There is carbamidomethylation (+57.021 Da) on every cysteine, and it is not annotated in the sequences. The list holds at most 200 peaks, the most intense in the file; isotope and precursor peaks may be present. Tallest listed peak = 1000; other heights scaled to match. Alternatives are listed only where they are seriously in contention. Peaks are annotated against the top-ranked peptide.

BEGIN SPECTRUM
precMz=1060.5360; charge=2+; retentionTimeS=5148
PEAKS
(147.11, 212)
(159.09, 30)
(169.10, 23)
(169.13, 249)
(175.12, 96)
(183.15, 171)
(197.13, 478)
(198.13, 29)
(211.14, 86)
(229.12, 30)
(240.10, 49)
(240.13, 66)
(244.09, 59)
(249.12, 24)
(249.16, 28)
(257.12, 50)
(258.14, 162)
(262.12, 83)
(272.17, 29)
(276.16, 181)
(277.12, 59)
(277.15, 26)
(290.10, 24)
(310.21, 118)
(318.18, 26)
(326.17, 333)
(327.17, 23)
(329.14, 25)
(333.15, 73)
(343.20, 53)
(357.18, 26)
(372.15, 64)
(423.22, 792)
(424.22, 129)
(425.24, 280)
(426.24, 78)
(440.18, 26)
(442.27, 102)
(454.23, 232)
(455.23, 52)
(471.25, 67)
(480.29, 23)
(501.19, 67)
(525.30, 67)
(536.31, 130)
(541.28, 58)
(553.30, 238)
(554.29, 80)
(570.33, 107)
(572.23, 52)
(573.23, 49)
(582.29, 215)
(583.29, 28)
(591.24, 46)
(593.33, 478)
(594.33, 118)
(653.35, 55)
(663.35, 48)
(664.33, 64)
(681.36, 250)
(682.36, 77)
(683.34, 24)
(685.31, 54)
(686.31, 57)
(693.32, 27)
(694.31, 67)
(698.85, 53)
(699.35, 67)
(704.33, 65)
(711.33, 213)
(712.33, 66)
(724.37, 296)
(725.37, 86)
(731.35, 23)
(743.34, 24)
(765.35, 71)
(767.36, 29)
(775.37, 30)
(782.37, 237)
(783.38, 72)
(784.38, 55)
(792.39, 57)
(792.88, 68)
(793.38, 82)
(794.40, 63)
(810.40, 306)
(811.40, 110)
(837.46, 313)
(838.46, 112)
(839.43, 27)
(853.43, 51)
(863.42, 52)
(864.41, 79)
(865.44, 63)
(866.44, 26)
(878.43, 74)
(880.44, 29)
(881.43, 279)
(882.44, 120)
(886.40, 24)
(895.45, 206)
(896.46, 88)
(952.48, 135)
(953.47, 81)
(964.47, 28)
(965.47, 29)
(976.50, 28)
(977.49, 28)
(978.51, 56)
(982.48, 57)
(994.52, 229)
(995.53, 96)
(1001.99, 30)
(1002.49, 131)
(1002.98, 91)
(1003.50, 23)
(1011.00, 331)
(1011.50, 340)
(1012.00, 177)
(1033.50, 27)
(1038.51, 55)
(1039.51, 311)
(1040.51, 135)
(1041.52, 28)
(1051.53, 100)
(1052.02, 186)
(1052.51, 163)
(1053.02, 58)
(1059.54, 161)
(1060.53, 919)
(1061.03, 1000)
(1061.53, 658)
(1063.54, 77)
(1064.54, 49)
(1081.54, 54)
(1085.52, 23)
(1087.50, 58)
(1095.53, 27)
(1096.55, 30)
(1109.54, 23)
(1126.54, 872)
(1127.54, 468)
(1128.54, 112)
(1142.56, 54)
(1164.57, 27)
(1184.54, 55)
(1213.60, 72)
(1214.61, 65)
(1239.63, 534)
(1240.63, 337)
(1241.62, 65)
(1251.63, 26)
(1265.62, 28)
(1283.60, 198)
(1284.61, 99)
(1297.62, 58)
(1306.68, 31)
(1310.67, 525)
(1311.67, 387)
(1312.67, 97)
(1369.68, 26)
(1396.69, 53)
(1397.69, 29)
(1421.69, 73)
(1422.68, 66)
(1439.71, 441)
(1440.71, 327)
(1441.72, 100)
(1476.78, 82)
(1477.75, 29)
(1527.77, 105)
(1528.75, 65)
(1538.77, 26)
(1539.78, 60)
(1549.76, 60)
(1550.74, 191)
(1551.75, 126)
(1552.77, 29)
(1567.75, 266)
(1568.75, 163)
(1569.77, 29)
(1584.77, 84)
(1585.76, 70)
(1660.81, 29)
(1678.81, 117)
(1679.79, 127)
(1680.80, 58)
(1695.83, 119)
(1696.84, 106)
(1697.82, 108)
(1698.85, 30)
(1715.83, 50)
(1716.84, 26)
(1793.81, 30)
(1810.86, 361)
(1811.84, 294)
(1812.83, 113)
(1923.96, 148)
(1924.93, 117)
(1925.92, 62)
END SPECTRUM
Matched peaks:
| m/z | ion |
|---|---|
| 147.11 | y1 +K |
| 276.16 | y2 +E |
| 423.22 | y3 +F |
| 536.31 | y4 +I |
| 593.33 | y5 +G |
| 724.37 | y6 +M |
| 837.46 | y7 +L |
| 952.48 | y8 +D |
| 1039.51 | y9 +S |
| 1126.54 | y10 +S |
| 1239.63 | y11 +L |
| 1310.67 | y12 +A |
| 1439.71 | y13 +E |
| 1567.75 | y14 +Q |
| 1695.83 | y15 +Q |
| 1810.86 | y16 +D |
| 1011.00 | y18^2 +PI |
| 197.13 | b2 +VP |
| 310.21 | b3 +I |
| 425.24 | b4 +D |
| 553.30 | b5 +Q |
| 681.36 | b6 +Q |
| 810.40 | b7 +E |
| 881.43 | b8 +A |
| 994.52 | b9 +L |
| 1081.54 | b10 +S |
| 1283.60 | b12 +SD |
| 1396.69 | b13 +L |
| 1584.77 | b15 +MG |
| 258.14 | y2-H2O |
| 1421.69 | y13-H2O |
| 1549.76 | y14-H2O |
| 1550.74 | y14-NH3 |
| 775.37 | y14-H2O^2 |
| 1678.81 | y15-NH3 |
| 1793.81 | y16-NH3 |
| 1001.99 | y18-H2O^2 |
| 1002.49 | y18-NH3^2 |
| 663.35 | b6-H2O |
| 664.33 | b6-NH3 |
| 792.39 | b7-H2O |
| 793.38 | b7-NH3 |
| 863.42 | b8-H2O |
| 864.41 | b8-NH3 |
| 977.49 | b9-NH3 |
| 1063.54 | b10-H2O |
| 169.13 | a2 |
| 1051.53 | parent-H2O^2 |
| 1052.02 | parent-NH3^2 |
| 1060.53 | parent^2 |
| 183.15 | int(PI-CO) |
| 211.14 | int(PI) |
| 229.12 | int(ID) |
| 244.09 | int(DQ) |
| 249.12 | int(FE-CO) |
| 257.12 | int(QQ) |
| 277.12 | int(FE) |
| 290.10 | int(SSD) |
| 318.18 | int(GIF) |
| 326.17 | int(PID) |
| 329.14 | int(QEA) |
| 357.18 | int(IDQ) |
| 372.15 | int(DQQ) |
| 454.23 | int(PIDQ) |
| 501.19 | int(DQQE) |
| 582.29 | int(PIDQQ) |
| 711.33 | int(PIDQQE) |
| 198.13 | b2 M+1 |
| 327.17 | int(PID) M+1 |
| 424.22 | y3 M+1 |
| 455.23 | int(PIDQ) M+1 |
| 583.29 | int(PIDQQ) M+1 |
| 594.33 | y5 M+1 |
| 682.36 | b6 M+1 |
| 712.33 | int(PIDQQE) M+1 |
| 725.37 | y6 M+1 |
| 811.40 | b7 M+1 |
| 838.46 | y7 M+1 |
| 882.44 | b8 M+1 |
| 995.53 | b9 M+1 |
| 1011.50 | y18^2 M+1 |
| 1012.00 | y18^2 M+2 |
| 1040.51 | y9 M+1 |
| 1041.52 | y9 M+2 |
| 1061.03 | parent^2 M+1 |
| 1061.53 | parent^2 M+2 |
| 1064.54 | b10-H2O M+1 |
| 1127.54 | y10 M+1 |
| 1128.54 | y10 M+2 |
| 1240.63 | y11 M+1 |
| 1241.62 | y11 M+2 |
| 1284.61 | b12 M+1 |
| 1311.67 | y12 M+1 |
| 1312.67 | y12 M+2 |
| 1397.69 | b13 M+1 |
| 1422.68 | y13-H2O M+1 |
| 1440.71 | y13 M+1 |
| 1441.72 | y13 M+2 |
| 1551.75 | y14-NH3 M+1 |
| 1568.75 | y14 M+1 |
| 1585.76 | b15 M+1 |
| 1696.84 | y15 M+1 |
Putative IDs: {"VPIDQQEALSSDLMGIFEK": "99%"}
Mods: none
Precursor mass error: +3.2 ppm
Cleavages seen: 18 of 18
Neutral mass: 2119.057 Da
Order not fixed by the main ion series: none

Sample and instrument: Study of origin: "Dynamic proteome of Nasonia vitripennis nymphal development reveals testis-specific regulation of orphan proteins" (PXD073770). Derived from Nasonia vitripennis. The protease used was trypsin. Instrument: Q Exactive HF.